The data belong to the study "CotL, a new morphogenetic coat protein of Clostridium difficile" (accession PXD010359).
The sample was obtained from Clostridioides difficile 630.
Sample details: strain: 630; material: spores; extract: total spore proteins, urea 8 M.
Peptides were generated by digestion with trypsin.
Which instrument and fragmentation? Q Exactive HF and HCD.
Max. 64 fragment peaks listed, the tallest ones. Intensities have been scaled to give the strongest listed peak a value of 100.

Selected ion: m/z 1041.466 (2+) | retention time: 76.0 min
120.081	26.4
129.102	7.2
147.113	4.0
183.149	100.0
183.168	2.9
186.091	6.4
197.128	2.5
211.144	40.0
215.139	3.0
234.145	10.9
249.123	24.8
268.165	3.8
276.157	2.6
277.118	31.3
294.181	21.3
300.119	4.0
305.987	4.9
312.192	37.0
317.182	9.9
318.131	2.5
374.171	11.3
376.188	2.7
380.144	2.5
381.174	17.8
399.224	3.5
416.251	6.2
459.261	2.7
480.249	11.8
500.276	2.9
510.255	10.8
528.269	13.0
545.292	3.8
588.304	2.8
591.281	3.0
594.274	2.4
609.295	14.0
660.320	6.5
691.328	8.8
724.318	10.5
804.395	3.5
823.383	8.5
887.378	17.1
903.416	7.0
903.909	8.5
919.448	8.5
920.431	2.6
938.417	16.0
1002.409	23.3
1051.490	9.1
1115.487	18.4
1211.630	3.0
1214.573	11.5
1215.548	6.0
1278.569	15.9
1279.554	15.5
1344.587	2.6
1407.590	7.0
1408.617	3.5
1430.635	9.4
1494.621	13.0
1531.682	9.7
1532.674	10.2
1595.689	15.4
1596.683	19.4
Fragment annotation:
  147.11 y1 +K
  234.15 y2 +S
  381.17 y3 +M(+15.99)
  480.25 y4 +V
  609.30 y5 +E
  724.32 y6 +D
  887.38 y7 +Y
  1002.41 y8 +D
  1115.49 y9 +L
  1278.57 y10 +Y
  1407.59 y11 +E
  1494.62 y12 +S
  1595.69 y13 +T
  903.42 y15 2+ +PI
  277.12 b2 +FE
  374.17 b3 +P
  588.30 b5 +IT
  129.10 y1-H2O
  317.18 y3-CH4SO
  416.25 y4-CH4SO
  545.29 y5-CH4SO
  591.28 y5-H2O
  660.32 y6-CH4SO
  823.38 y7-CH4SO
  1051.49 y9-CH4SO
  1430.64 y12-CH4SO
  1531.68 y13-CH4SO
  249.12 a2
  294.18 internal PIT-H2O
  300.12 internal TSE-H2O
  312.19 internal PIT
  318.13 internal TSE
  380.14 internal SEY
  399.22 internal PITS
  528.27 internal PITSE
  691.33 internal PITSEY
  120.08 imm(F)
  1532.67 y13-CH4SO iso1
  1596.68 y13 iso1
Assignment: FEPITSEYLDYDEVM(+15.99)SK [confident, 99%]
Modifications: oxidation on M15
Chemical formula: C93H136N18O34S
Calculated monoisotopic mass: 2080.9187 Da
Intensity explained: 64%
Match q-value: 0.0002
Protein's organism: Clostridioides difficile
Observed mass: 2080.917 Da